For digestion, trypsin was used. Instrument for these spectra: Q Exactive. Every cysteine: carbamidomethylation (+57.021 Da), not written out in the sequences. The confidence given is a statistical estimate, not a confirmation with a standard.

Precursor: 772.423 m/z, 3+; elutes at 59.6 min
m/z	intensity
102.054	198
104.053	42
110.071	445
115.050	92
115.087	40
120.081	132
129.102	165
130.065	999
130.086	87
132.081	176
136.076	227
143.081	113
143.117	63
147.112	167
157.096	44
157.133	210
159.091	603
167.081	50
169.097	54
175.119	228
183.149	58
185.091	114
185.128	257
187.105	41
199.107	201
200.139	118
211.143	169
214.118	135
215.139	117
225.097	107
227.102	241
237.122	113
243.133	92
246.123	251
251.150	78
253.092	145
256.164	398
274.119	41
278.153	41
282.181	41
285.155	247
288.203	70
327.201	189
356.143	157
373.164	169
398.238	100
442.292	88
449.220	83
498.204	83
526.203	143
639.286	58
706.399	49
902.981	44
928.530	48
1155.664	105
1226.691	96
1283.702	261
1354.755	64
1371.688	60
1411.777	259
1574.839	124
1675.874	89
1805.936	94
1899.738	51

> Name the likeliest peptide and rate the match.
AAIAAIETYGAGAGAVRPIIGNMK 99%

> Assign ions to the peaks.
b3 at 256.16, y13 at 1283.70, y15 at 1411.78, internal-IGN at 285.16, immonium Y at 136.08, immonium E at 102.05, b4 at 327.20, y1 at 147.11, y1-H2O at 129.10, y16 at 1574.84, b2 at 143.08, y11 at 1155.66, b5 at 398.24, y12 at 1226.69, y17 at 1675.87, y1-NH3 at 130.09, y4 at 449.22, y14 at 1354.76, y15^2 at 706.40, y8 at 928.53, y18^2 at 902.98, immonium M at 104.05, y2 at 278.15, a2 at 115.09

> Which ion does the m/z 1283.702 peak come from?
m/z 1283.702 is assigned as y13, that is, the last 13 residues (GAGAVRPIIGNMK), charge 1+.